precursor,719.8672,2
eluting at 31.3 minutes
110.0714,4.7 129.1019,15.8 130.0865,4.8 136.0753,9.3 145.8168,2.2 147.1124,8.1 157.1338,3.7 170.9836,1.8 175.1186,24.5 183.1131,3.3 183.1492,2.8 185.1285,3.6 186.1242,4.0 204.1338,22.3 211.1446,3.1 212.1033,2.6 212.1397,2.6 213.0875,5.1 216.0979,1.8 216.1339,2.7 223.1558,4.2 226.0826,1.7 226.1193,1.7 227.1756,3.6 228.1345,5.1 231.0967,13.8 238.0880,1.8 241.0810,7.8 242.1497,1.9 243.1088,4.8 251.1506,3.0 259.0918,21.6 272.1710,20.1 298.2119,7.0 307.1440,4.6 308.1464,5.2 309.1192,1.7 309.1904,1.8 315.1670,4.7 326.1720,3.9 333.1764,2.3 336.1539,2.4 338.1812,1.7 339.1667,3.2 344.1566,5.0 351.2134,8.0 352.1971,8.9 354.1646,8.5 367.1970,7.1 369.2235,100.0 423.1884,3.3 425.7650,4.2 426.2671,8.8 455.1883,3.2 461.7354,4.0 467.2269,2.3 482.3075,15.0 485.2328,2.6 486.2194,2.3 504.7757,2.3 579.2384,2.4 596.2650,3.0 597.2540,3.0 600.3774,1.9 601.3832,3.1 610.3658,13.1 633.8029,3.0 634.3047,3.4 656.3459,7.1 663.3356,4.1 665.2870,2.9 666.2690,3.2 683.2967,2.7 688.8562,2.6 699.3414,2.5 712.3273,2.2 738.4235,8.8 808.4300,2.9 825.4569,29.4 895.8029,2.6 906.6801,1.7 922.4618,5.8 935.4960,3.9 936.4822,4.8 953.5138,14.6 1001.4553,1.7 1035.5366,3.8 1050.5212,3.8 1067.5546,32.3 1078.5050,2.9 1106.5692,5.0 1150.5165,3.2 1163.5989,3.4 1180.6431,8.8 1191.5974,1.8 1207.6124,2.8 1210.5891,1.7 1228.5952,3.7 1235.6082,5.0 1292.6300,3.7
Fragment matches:
- y1 +R, 175.1186
- y2 +P, 272.1710
- y3 +P, 369.2235
- y4 +L, 482.3075
- y5 +Q, 610.3658
- y6 +Q, 738.4235
- y7 +S, 825.4569
- y8 +Q, 953.5138
- y9 +N, 1067.5546
- y10 +L, 1180.6431
- b2 +EE, 259.0918
- b4 +LN, 486.2194
- y3-H2O, 351.2134
- y3-NH3, 352.1971
- y7-NH3, 808.4300
- y8-H2O, 935.4960
- y8-NH3, 936.4822
- y9-NH3, 1050.5212
- b2-H2O, 241.0810
- b3-H2O, 354.1646
- b5-H2O, 596.2650
- b5-NH3, 597.2540
- b6-H2O, 683.2967
- a2, 231.0967
- internal LP-CO, 183.1492
- internal LP, 211.1446
- internal QS, 216.0979
- internal LN, 228.1345
- internal QL, 242.1497
- internal NQ, 243.1088
- internal QSQ, 344.1566
- internal ELNQ, 485.2328
Best candidate: EELNQSQQLPPR
ID confidence: 99%
Modified residues: none | Mass error: -0.9 ppm | Share of listed intensity explained: 59% | Protein: TRAF3-interacting JNK-activating modulator (TRAF3IP3, Q9Y228) | Organism: Homo sapiens | Measured neutral mass: 1437.720 Da

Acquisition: The sample material stems from Homo sapiens. Experimental condition: clinical group: histologically normal; time: adult; material: B cells; extract: basic reversed-phase peptide fractionation; method: basic reversed-phase fractionation, LTQ Orbitrap Elite; fraction: 13. Proteins were proteolysed with trypsin. Precursors were fragmented using HCD.